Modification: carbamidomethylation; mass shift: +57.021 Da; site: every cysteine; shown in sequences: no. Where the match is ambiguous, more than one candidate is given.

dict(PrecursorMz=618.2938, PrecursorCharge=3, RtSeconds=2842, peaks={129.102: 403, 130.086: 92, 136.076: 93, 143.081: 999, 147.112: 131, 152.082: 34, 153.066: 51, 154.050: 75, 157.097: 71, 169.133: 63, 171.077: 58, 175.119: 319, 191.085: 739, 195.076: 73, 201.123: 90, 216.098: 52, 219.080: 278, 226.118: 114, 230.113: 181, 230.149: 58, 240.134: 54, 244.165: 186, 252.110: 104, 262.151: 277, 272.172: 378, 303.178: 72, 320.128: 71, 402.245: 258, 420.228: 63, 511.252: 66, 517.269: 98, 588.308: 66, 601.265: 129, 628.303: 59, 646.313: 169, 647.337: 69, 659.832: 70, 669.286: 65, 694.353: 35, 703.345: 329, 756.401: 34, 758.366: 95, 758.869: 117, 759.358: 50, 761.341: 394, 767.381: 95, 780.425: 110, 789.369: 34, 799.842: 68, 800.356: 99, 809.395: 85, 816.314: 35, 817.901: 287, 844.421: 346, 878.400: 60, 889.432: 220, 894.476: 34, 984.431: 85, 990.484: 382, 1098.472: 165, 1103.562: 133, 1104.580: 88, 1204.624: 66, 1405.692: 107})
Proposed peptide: SMTQSNTLTKDEDVQR (confidence 99%)
Modifications: none
Elemental formula: C73H125N23O31S
Theoretical neutral mass: 1851.8633 Da
Share of listed intensity explained: 49%
Bonds covered: 14 of 15
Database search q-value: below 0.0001
Source protein: Serine/threonine-protein kinase MRCK beta (Cdc42bpb, Q7TT50)
Protein positions: 417-432
Protein's organism: Mus musculus
Residues whose order the peaks leave open: S1-M2
Assigned peaks: y1 (175.119), a2 (191.085), int. QS (216.098), b2 (219.080), int. TQ (230.113), int. TK (230.149), y2 (303.178), b3 (320.128), y3 (402.245), y4 (517.269), y5-H2O (628.303), y5 (646.313), y11 2+ (659.832), y12-H2O 2+ (694.353), y12 2+ (703.345), y13-H2O 2+ (758.366), y13-NH3 2+ (758.869), y6 (761.341), y13 2+ (767.381), y14-NH3 2+ (809.395), y14 2+ (817.901), y7 (889.432), y8 (990.484), y9 (1103.562), y10 (1204.624), y12 (1405.692)

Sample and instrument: Species of origin: Mus musculus. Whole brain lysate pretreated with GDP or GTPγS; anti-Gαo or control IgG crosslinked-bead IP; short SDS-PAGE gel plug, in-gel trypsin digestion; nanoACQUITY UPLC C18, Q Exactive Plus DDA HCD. Experimental condition: material: whole brain lysate immunoprecipitate; treatment: anti-Gαo IP, GTPγS; dose: 100 µM nucleotide; extract: gel plug in-gel tryptic digest. Proteolysis: trypsin. Data acquired on Q Exactive Plus.